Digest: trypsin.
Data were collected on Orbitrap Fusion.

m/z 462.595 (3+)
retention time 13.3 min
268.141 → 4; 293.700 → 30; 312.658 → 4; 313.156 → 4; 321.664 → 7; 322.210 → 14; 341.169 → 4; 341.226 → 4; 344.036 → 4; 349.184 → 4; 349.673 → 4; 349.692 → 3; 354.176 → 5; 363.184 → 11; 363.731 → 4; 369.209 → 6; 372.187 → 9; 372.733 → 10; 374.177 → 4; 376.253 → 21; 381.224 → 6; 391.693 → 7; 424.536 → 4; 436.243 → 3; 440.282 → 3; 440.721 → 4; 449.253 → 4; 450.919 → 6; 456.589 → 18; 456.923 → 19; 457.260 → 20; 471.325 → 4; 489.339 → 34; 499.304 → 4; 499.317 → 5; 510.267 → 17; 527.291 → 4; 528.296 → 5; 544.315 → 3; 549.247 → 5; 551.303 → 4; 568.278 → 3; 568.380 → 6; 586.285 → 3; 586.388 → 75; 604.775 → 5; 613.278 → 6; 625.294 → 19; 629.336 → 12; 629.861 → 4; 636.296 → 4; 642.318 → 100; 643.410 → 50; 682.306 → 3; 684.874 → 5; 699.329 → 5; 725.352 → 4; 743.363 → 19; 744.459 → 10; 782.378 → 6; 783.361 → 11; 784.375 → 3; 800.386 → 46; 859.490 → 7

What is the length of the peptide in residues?
Residue count: 12.

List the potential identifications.
QRIEDTGPLTKK, confident

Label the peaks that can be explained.
m/z 268.141: b2-17
m/z 293.700: y5(2+)
m/z 312.658: b5-18(2+)
m/z 321.664: b5(2+)
m/z 322.210: y6(2+)
m/z 363.184: b6-18(2+)
m/z 363.731: y7-18(2+)
m/z 369.209: int(TGPL)
m/z 372.187: b6(2+)
m/z 372.733: y7(2+)
m/z 376.253: y3
m/z 381.224: b3-17
m/z 391.693: b7-18(2+)
m/z 440.282: int(PLTK)
m/z 456.589: parent-18(3+)
m/z 456.923: parent-17(3+)
m/z 457.260: parent-17(3+) 13C
m/z 471.325: y4-18
m/z 489.339: y4
m/z 510.267: b4-17
m/z 527.291: b4
m/z 551.303: y10(2+)
m/z 568.380: y5-18
m/z 586.388: y5
m/z 625.294: b5-17
m/z 642.318: b5
m/z 643.410: y6
m/z 725.352: b6-18
m/z 743.363: b6
m/z 744.459: y7
m/z 782.378: b7-18
m/z 783.361: b7-17
m/z 800.386: b7
m/z 859.490: y8

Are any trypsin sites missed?
Uncut after R2 and K11; total 2.